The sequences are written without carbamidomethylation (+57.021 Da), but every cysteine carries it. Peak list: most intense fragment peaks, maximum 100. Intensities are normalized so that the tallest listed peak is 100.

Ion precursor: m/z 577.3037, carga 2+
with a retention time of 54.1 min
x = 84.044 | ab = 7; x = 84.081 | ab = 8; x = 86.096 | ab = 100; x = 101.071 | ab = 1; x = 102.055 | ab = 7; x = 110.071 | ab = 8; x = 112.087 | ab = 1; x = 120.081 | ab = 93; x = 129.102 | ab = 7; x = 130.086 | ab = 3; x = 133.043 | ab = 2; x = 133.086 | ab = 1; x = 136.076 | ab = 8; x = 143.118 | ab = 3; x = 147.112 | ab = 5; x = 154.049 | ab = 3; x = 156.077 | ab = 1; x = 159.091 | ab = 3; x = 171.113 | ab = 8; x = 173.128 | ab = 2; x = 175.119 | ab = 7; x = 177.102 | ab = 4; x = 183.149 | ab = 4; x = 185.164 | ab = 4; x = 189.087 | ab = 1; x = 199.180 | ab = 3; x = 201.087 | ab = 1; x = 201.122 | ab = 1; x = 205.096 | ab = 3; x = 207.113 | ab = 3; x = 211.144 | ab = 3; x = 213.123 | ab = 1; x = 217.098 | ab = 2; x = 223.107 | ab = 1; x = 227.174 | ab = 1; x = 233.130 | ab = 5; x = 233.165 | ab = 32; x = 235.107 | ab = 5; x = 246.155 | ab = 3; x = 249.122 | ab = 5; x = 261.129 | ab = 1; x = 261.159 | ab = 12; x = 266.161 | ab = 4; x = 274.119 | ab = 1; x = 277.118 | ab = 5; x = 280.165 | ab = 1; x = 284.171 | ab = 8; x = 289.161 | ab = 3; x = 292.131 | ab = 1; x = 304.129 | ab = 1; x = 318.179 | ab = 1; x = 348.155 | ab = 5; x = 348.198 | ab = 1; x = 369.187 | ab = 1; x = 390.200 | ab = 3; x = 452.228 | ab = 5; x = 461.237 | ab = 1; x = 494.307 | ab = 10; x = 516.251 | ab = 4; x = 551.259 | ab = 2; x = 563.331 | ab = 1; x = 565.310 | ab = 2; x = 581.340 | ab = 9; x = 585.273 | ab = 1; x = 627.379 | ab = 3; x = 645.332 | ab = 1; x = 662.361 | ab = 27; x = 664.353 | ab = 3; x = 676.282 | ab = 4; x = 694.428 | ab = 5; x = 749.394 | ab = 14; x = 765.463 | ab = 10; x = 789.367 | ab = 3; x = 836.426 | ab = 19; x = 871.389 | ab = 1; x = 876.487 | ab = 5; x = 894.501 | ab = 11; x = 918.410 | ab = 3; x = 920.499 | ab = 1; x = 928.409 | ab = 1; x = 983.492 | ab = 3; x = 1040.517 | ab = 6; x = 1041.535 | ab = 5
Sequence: LGFSSPLYNR (confidence 0.90); else IGFSSPLYNR (confidence 0.10)
These differ only by I and L, which have the same mass.
Modifications: none; Chemical formula: C53H80N14O15; Theoretical neutral mass: 1152.5928 Da; Precursor error: +0.1 ppm; Explained intensity: 58%; Cleavages seen: 9 of 9; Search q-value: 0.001; Protein: Outer membrane protein assembly factor BamA (bamA, O25369); Measured neutral mass: 1152.593 Da
Annotated peaks under the best match: 175.119: y1, 289.161: y2, 452.228: y3, 565.310: y4, 662.361: y5, 749.394: y6, 836.426: y7, 983.492: y8, 1040.517: y9, 171.113: b2, 318.179: b3, 645.332: y5-NH3, 143.118: a2, 177.102: int(GF-CO), 183.149: int(PL-CO), 205.096: int(GF), 207.113: int(FS-CO), 211.144: int(PL), 217.098: int(FS-H2O), 235.107: int(FS), 274.119: int(GFS-H2O), 292.131: int(GFS), 461.237: int(SPLY), 86.096: imm. L/I, 112.087: imm. R-NH3, 120.081: imm. F, 136.076: imm. Y

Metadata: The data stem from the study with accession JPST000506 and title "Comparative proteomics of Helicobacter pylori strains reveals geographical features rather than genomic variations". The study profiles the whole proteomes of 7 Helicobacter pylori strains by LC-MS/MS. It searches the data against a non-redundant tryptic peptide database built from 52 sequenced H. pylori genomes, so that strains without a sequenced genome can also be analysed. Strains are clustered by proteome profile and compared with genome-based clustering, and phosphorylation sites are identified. Sample details: organism: Helicobacter pylori. Protease for the digest: trypsin.